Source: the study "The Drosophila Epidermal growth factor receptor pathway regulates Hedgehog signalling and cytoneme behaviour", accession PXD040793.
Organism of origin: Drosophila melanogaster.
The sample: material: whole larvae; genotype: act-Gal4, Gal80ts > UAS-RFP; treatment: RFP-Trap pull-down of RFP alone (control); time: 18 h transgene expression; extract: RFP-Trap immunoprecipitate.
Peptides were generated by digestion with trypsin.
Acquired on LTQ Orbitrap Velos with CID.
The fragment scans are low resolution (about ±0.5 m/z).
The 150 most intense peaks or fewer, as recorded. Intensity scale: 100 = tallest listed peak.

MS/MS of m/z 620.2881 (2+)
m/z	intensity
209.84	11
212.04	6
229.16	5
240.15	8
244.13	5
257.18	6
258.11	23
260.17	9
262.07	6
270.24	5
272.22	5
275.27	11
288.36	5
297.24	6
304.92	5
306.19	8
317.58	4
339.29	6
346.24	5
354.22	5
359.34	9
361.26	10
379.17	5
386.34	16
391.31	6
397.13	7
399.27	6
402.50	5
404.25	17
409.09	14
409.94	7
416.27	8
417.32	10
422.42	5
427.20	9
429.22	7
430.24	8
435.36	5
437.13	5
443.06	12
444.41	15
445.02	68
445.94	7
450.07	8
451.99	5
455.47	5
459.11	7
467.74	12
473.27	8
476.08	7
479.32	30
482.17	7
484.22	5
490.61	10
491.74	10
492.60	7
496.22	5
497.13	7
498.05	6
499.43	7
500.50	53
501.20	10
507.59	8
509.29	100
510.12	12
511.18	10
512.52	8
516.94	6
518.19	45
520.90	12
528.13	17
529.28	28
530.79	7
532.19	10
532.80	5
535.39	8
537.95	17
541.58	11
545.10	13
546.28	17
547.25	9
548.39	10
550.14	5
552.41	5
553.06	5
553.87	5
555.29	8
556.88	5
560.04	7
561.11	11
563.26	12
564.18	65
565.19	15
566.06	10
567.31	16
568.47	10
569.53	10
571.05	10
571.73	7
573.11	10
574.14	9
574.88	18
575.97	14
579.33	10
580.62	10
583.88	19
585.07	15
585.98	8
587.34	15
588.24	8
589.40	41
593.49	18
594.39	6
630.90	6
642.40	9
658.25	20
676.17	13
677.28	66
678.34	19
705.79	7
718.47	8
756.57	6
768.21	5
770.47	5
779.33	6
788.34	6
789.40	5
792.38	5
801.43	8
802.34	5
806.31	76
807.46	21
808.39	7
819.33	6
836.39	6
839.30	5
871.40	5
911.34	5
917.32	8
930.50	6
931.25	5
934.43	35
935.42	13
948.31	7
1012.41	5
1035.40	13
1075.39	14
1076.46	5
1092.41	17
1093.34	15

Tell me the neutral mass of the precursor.
The value is 1238.562 Da, the product of (m/z − 1.00728) and 2.

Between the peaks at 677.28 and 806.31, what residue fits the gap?
Taking the difference yields 129.03, in agreement with glutamate (E), residue mass 129.04.

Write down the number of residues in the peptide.
10 residues long.

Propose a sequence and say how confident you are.
FGTQELC(+57.02)EQK
Estimated probability: 99%

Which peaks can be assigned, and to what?
y2-NH3	258.11
y2	275.27
b3	306.19
y3	404.25
y7++	467.74
y8++	518.19
b5	563.26
y4	564.18
y4 M+1	565.19
b6-H2O	658.25
y5	677.28
y5 M+1	678.34
y6-H2O	788.34
y6	806.31
y6 M+1	807.46
b7-NH3	819.33
b7	836.39
y7-NH3	917.32
y7	934.43
y7 M+1	935.42
b8-NH3	948.31
y8	1035.40
b9-H2O or y9-NH3	1075.39
y9	1092.41

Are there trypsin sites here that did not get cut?
No.

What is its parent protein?
Immune induced molecule 33, isoform A (IM33, Q9VQT8), residues 70 to 79.